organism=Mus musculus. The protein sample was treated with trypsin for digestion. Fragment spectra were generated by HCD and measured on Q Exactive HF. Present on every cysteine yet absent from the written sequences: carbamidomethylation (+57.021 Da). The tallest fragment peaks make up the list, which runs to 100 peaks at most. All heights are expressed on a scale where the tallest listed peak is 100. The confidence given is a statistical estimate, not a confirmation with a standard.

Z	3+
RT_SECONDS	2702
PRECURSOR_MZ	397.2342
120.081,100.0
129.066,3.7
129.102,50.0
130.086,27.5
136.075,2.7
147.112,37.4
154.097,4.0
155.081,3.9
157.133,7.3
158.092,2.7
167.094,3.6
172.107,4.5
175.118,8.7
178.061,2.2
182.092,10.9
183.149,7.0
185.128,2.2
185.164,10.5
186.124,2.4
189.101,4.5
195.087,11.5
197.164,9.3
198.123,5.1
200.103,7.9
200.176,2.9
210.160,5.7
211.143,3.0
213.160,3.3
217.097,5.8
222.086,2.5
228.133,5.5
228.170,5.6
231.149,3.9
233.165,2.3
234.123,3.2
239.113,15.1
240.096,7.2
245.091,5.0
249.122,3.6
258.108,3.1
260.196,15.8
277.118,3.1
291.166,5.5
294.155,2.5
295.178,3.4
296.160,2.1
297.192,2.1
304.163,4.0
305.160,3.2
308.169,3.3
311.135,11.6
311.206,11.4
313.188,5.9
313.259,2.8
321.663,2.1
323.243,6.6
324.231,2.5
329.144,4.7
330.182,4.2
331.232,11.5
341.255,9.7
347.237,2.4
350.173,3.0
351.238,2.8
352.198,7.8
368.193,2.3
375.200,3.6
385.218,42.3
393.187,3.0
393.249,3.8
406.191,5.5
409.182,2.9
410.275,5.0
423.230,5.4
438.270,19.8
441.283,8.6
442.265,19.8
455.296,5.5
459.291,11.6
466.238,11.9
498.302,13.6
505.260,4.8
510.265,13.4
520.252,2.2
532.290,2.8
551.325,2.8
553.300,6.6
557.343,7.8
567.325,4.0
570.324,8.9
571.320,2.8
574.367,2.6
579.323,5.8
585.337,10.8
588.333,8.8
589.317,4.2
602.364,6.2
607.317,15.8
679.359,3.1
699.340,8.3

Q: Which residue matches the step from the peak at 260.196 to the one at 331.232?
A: The residue mass of alanine (A) is 71.037, which matches the gap of 71.036.

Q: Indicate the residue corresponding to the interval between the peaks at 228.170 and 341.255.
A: For a gap of 113.085, the match is leucine or isoleucine (L/I), with residue mass 113.084.

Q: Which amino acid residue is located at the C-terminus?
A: K, that is, lysine.

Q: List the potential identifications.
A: KVLNFEQAIK [0.99]

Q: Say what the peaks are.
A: Imm-F (120.081), y1-H2O (129.102), y1 (147.112), y1-NH3 (130.086), y4-NH3 (442.265), b4-NH3 (438.270), y2 (260.196), int. EQA-H2O (311.135), y4 (459.291), y3 (331.232), b5-NH3 (585.337), b3 (341.255), y5-H2O (570.324), y5 (588.333), y4-H2O (441.283), b3-H2O (323.243), b5 (602.364), int. QAI (313.188), b2-H2O (210.160), b2 (228.170), b4 (455.296), int. EQA (329.144), int. LNF (375.200), b2-NH3 (211.143), a2 (200.176), a3 (313.259), a5 (574.367), b3-NH3 (324.231)

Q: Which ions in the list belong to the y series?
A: y1, y2, y3, y4 and y5.

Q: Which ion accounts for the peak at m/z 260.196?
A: m/z 260.196 = y2; the last 2 residues (IK), charge 1+.

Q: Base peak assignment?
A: That peak, m/z 120.081, is Imm-F: the immonium ion of phenylalanine.

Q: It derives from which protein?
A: N-alpha-acetyltransferase 35, NatC auxiliary subunit (Naa35, Q6PHQ8), residues 82 to 91.